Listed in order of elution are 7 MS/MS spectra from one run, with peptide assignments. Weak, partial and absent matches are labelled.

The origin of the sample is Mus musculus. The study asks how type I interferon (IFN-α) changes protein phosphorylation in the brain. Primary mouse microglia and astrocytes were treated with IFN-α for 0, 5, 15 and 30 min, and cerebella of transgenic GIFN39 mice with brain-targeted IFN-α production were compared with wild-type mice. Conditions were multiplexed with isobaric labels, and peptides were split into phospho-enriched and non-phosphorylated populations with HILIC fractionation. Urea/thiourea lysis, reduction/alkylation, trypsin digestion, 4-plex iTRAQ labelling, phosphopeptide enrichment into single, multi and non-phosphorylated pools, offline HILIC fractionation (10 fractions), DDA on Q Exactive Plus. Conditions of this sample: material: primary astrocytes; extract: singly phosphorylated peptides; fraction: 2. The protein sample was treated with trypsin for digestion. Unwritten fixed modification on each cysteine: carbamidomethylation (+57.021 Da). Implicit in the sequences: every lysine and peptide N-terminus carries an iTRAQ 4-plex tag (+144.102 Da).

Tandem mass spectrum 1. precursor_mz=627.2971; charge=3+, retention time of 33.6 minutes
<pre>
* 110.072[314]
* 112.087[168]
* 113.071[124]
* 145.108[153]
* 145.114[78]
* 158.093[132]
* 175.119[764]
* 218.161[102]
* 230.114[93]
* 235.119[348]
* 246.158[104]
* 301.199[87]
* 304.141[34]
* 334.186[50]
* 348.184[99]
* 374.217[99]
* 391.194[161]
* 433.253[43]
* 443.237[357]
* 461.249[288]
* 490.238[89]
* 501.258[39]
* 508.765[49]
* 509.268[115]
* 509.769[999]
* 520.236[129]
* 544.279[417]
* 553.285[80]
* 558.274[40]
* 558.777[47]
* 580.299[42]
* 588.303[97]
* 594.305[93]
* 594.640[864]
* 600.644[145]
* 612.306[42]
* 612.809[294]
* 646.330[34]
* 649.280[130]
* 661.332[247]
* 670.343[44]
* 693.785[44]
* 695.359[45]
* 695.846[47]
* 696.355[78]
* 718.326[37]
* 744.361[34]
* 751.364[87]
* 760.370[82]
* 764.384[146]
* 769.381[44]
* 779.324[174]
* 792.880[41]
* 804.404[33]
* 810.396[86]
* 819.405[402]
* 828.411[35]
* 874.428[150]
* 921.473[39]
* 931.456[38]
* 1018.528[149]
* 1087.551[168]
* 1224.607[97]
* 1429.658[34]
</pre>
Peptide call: TQSPHS[+79.9663]PKEESER
Chance of being right: 0.99
Elemental formula: C69[13C]6H123N22[15N]2O30P | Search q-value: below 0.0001 | Protein match: Rho GTPase-activating protein 21 (Arhgap21, Q6DFV3)
Annotated peaks:
| m/z | ion |
|---|---|
| 110.07 | imm. H |
| 112.09 | imm. R-NH3 |
| 145.11 | whole tag |
| 158.09 | y1-NH3 |
| 175.12 | y1 |
| 218.16 | a1 |
| 235.12 | internal PH |
| 246.16 | b1 |
| 348.18 | b5++ |
| 374.22 | b2 |
| 391.19 | y3 |
| 433.25 | a3 |
| 443.24 | b3-H2O |
| 461.25 | b3 |
| 501.26 | y7-NH3++ |
| 509.77 | y7++ |
| 520.24 | y4 |
| 544.28 | y8-H3PO4++ |
| 594.64 | prec-H3PO4+++ |
| 612.81 | y9-H3PO4++ |
| 649.28 | y5 |
| 661.33 | y10-H3PO4++ |
| 695.36 | b5 |
| 764.38 | b6-H3PO4 |
| 804.40 | b12-H3PO4++ |
| 921.47 | y6 |
| 1018.53 | y7 |
| 1087.55 | y8-H3PO4 |
| 1224.61 | y9-H3PO4 |

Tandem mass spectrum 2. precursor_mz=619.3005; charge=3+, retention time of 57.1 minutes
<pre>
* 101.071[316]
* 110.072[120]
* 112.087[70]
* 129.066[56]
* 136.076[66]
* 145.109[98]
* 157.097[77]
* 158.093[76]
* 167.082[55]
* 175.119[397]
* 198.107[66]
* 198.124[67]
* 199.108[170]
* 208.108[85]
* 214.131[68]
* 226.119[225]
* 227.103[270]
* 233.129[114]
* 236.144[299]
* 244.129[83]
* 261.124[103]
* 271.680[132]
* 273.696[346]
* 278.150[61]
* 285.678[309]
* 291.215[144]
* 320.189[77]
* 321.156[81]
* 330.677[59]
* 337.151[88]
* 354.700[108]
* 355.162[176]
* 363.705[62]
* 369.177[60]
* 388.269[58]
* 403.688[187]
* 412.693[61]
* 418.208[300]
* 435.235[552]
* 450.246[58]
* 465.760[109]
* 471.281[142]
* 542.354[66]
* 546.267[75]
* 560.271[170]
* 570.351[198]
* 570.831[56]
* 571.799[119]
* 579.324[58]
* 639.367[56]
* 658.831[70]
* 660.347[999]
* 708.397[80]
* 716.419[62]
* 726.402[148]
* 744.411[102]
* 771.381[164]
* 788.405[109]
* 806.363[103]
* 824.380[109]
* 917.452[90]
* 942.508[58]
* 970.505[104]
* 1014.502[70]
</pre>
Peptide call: RTS[+79.9663]VSSPEQPQPYR
Chance of being right: 0.80
Also possible: RT[+79.9663]SVSSPEQPQPYR, probability 0.15
The peaks do not settle the modification site.
Annotated peaks (best match):
| m/z | ion |
|---|---|
| 101.07 | imm. Q |
| 112.09 | imm. R-NH3 |
| 136.08 | imm. Y |
| 145.11 | whole tag |
| 158.09 | y1-NH3 |
| 175.12 | y1 |
| 198.12 | internal QP-CO |
| 199.11 | internal PE-CO |
| 226.12 | internal QP |
| 227.10 | internal PE |
| 233.13 | internal PY-CO |
| 236.14 | b3-H3PO4++ |
| 261.12 | internal PY |
| 285.68 | b4-H3PO4++ |
| 321.16 | y2-NH3 |
| 330.68 | y5++ |
| 337.15 | internal PEQ-H2O |
| 355.16 | internal PEQ |
| 369.18 | b5-H2O++ |
| 412.69 | b6-H2O++ |
| 418.21 | y3-NH3 |
| 435.24 | y3 |
| 471.28 | b3-H3PO4 |
| 546.27 | y4-NH3 |
| 570.35 | b4-H3PO4 |
| 660.35 | y5 |
| 744.41 | b6-H3PO4 |
| 771.38 | y6-NH3 |
| 788.41 | y6 |
| 824.38 | b6-H2O |
| 917.45 | y7 |
| 970.51 | b8-H3PO4 |
| 1014.50 | y8 |

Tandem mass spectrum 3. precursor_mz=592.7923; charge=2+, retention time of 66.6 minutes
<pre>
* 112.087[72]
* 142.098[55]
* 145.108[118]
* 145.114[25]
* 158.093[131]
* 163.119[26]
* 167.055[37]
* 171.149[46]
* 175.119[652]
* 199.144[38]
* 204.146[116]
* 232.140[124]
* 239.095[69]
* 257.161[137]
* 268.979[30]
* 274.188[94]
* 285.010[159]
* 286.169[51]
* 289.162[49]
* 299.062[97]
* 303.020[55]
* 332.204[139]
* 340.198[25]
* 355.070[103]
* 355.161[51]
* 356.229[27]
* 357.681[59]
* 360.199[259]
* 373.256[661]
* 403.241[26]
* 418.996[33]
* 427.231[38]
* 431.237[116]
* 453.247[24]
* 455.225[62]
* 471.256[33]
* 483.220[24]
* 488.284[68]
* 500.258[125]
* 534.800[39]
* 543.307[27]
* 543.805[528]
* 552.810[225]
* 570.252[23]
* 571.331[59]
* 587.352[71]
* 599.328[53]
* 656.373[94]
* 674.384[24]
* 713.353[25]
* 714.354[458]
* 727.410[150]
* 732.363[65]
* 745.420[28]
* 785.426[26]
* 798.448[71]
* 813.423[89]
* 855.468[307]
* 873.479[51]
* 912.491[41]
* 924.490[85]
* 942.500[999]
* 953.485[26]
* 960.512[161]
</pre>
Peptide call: SGAAS[+79.9663]VDVVR
Chance of being right: 0.99
Elemental formula: C43[13C]3H82N14[15N]O19P | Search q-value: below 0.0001 | Protein match: Cytosolic 10-formyltetrahydrofolate dehydrogenase (Aldh1l1, Q8R0Y6)
Annotated peaks:
| m/z | ion |
|---|---|
| 112.09 | imm. R-NH3 |
| 145.11 | whole tag |
| 158.09 | y1-NH3 |
| 171.15 | internal VV-CO |
| 175.12 | y1 |
| 199.14 | internal VV |
| 204.15 | a1 |
| 232.14 | b1 |
| 257.16 | y2-NH3 |
| 274.19 | y2 |
| 289.16 | b2 |
| 332.20 | a3 |
| 356.23 | y3-NH3 |
| 360.20 | b3 |
| 373.26 | y3 |
| 403.24 | a4 |
| 431.24 | b4 |
| 471.26 | y4-NH3 |
| 488.28 | y4 |
| 500.26 | b5-H3PO4 |
| 543.81 | prec-H3PO4++ |
| 587.35 | y5 |
| 599.33 | b6-H3PO4 |
| 656.37 | y6-H3PO4 |
| 714.35 | b7-H3PO4 |
| 727.41 | y7-H3PO4 |
| 798.45 | y8-H3PO4 |
| 813.42 | b8-H3PO4 |
| 855.47 | y9-H3PO4 |
| 912.49 | b9-H3PO4 |

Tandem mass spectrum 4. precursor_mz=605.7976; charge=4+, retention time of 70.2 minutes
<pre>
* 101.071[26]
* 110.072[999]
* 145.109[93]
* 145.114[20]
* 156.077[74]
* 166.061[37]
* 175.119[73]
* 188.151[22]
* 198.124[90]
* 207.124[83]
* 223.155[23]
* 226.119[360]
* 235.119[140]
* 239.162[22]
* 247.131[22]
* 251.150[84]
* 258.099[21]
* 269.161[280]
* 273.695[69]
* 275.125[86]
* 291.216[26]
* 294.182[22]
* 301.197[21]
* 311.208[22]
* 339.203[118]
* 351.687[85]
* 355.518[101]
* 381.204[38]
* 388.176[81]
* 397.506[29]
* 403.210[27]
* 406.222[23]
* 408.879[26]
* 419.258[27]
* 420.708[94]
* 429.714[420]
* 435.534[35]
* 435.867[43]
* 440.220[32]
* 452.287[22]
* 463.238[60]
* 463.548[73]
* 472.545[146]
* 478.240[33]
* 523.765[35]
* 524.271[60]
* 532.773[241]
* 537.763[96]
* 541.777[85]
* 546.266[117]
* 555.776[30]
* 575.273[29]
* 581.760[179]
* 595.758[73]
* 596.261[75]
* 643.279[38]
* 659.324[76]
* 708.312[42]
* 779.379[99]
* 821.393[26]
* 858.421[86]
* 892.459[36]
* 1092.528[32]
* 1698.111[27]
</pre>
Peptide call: ASGADRSS[+79.9663]PHPQLLGSQTHHL
Chance of being right: 0.80
Also possible: ASGADRS[+79.9663]SPHPQLLGSQTHHL, probability 0.20
The peaks do not settle the modification site.
Protein match: Uncharacterized protein C15orf39 homolog (Q3TEI4)
Annotated peaks (best match):
| m/z | ion |
|---|---|
| 101.07 | imm. Q |
| 110.07 | imm. H |
| 145.11 | whole tag |
| 188.15 | a1 |
| 198.12 | internal PQ-CO |
| 207.12 | internal PH-CO |
| 226.12 | internal PQ |
| 235.12 | internal PH |
| 247.13 | internal HH-CO |
| 251.15 | y2-H2O |
| 269.16 | y2 |
| 275.13 | internal HH |
| 339.20 | internal PQL |
| 351.69 | b6++ |
| 397.51 | b10+++ |
| 406.22 | y3 |
| 429.71 | b8-H3PO4++ |
| 452.29 | internal PQLL |
| 472.55 | b12+++ |
| 478.24 | b9-H3PO4++ |
| 546.27 | b5 |
| 595.76 | b10++ |
| 596.26 | b10++ isotope |
| 659.32 | b12-H3PO4++ |
| 708.31 | b12++ |
| 779.38 | y7 |
| 821.39 | b14++ |
| 858.42 | b8-H3PO4 |
| 892.46 | y8 |
| 1092.53 | b10-H3PO4 |

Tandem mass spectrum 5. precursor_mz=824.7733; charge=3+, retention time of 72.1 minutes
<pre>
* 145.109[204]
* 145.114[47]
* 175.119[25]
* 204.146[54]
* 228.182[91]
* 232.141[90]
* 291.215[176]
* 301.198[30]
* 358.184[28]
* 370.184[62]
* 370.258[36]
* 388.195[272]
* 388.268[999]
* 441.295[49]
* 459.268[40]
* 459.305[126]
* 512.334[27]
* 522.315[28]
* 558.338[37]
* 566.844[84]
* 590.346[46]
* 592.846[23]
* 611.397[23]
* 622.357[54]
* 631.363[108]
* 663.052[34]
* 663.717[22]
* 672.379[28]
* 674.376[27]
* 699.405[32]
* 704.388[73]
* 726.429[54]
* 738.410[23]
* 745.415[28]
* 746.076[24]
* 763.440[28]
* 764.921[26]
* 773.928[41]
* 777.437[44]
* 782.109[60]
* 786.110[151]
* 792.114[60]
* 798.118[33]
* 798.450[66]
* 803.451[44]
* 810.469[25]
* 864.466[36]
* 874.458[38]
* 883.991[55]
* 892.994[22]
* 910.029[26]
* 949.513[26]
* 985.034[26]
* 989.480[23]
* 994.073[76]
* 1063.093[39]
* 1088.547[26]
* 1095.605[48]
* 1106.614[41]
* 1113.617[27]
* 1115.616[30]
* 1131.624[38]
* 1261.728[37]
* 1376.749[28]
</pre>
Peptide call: SSS[+79.9663]PAKAVDEGKVNMAPK
Chance of being right: 0.90
Also possible: SS[+79.9663]SPAKAVDEGKVNMAPK, probability 0.10
The peaks do not settle the modification site.
Elemental formula: C92[13C]12H179N26[15N]4O34PS | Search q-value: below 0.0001 | Protein match: Transport and Golgi organization protein 1 homolog (Mia3, Q8BI84)
Annotated peaks (best match):
| m/z | ion |
|---|---|
| 145.11 | whole tag |
| 204.15 | a1 |
| 232.14 | b1 |
| 291.22 | y1 |
| 370.26 | y2-H2O |
| 388.20 | b3-H3PO4 |
| 388.27 | y2 |
| 441.30 | y3-H2O |
| 459.27 | internal EGK |
| 459.31 | y3 |
| 512.33 | internal PAKA |
| 558.34 | internal KAVD |
| 566.84 | y8++ |
| 590.35 | y4 |
| 611.40 | internal PAKAV |
| 622.36 | y9-H2O++ |
| 631.36 | y9++ |
| 663.05 | y15+++ |
| 704.39 | y5 |
| 726.43 | internal PAKAVD |
| 738.41 | y11++ |
| 764.92 | y12-H2O++ |
| 773.93 | y12++ |
| 792.11 | prec-H3PO4+++ |
| 803.45 | y6 |
| 892.99 | b14-H3PO4++ |
| 910.03 | y13++ |
| 994.07 | y15++ |
| 1113.62 | b9-H3PO4 |
| 1261.73 | y9 |
| 1376.75 | y10 |

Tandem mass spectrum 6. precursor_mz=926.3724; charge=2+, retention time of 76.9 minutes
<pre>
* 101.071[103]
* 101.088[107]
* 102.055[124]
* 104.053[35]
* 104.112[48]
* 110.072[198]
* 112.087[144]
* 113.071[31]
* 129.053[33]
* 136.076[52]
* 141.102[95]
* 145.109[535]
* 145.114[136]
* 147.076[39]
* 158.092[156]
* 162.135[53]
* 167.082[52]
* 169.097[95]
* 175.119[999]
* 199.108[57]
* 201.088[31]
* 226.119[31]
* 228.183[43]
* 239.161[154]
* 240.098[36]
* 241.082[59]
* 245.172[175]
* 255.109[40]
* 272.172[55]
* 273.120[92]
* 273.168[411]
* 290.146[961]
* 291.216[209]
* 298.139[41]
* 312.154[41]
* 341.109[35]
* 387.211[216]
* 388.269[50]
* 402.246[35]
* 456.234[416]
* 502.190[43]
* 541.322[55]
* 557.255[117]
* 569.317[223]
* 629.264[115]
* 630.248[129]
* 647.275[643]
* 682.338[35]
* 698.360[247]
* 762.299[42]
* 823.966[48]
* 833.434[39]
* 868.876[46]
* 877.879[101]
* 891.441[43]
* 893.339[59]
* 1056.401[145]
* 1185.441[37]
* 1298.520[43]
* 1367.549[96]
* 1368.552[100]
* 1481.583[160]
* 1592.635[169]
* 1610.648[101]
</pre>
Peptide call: QNS[+79.9663]LEYMDQNDDR
Chance of being right: 0.99
Elemental formula: C68[13C]3H111N21[15N]O32PS | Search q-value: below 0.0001 | Protein match: Hepatic and glial cell adhesion molecule (Hepacam, Q640R3)
Annotated peaks:
| m/z | ion |
|---|---|
| 101.07 | imm. Q |
| 102.06 | imm. E |
| 104.05 | imm. M |
| 112.09 | imm. R-NH3 |
| 136.08 | imm. Y |
| 145.11 | whole tag |
| 158.09 | y1-NH3 |
| 175.12 | y1 |
| 245.17 | a1 |
| 273.12 | y2-NH3 |
| 273.17 | b1 |
| 290.15 | y2 |
| 387.21 | b2 |
| 456.23 | b3-H3PO4 |
| 502.19 | y4-NH3 |
| 569.32 | b4-H3PO4 |
| 629.26 | y5-H2O |
| 630.25 | y5-NH3 |
| 647.28 | y5 |
| 698.36 | b5-H3PO4 |
| 762.30 | y6 |
| 893.34 | y7 |
| 1056.40 | y8 |
| 1185.44 | y9 |
| 1298.52 | y10 |
| 1367.55 | y11-H3PO4 |
| 1368.55 | y11-H3PO4 isotope |
| 1481.58 | y12-H3PO4 |

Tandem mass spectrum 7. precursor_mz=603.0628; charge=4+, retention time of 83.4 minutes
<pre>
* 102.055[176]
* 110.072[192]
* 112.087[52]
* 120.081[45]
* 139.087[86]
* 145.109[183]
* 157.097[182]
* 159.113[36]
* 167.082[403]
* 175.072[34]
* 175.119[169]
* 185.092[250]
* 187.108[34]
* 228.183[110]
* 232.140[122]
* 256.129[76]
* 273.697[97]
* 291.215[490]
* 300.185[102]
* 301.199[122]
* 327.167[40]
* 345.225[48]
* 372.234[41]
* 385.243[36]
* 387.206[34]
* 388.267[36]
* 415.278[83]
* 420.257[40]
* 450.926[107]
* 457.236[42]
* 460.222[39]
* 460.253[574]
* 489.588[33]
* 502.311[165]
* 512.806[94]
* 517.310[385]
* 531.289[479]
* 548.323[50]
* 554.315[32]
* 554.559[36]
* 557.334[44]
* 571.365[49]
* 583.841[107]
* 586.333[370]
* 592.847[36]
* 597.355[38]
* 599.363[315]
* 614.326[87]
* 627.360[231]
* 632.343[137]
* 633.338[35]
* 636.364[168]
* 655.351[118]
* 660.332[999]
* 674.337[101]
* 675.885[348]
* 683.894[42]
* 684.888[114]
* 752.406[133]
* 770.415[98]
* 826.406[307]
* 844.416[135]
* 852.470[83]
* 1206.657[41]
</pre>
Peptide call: SLDAEPSVPSAAKPSS[+79.9663]PEK
Chance of being right: 0.95
Elemental formula: C93[13C]9H170N24[15N]3O37P | Protein match: Pogo transposable element with ZNF domain (Pogz, Q8BZH4)
Annotated peaks:
| m/z | ion |
|---|---|
| 102.06 | imm. E |
| 145.11 | whole tag |
| 157.10 | internal PS-CO |
| 159.11 | internal SV-CO |
| 167.08 | internal PS-H2O |
| 185.09 | internal PS |
| 187.11 | internal SV |
| 232.14 | b1 |
| 256.13 | internal PSA |
| 291.22 | y1 |
| 327.17 | internal PSAA |
| 345.23 | b2 |
| 415.28 | internal AAK |
| 420.26 | y2 |
| 457.24 | y10+++ |
| 460.25 | b3 |
| 489.59 | y11+++ |
| 502.31 | internal SAAK |
| 517.31 | y3 |
| 531.29 | b4 |
| 557.33 | y8-H3PO4++ |
| 586.33 | y4-H3PO4 |
| 592.85 | y9-H3PO4++ |
| 599.36 | internal PSAAK |
| 636.36 | y10-H3PO4++ |
| 660.33 | b5 |
| 684.89 | y11-H3PO4++ |
| 770.42 | y6-H3PO4 |
| 826.41 | b7-H2O |
| 844.42 | b7 |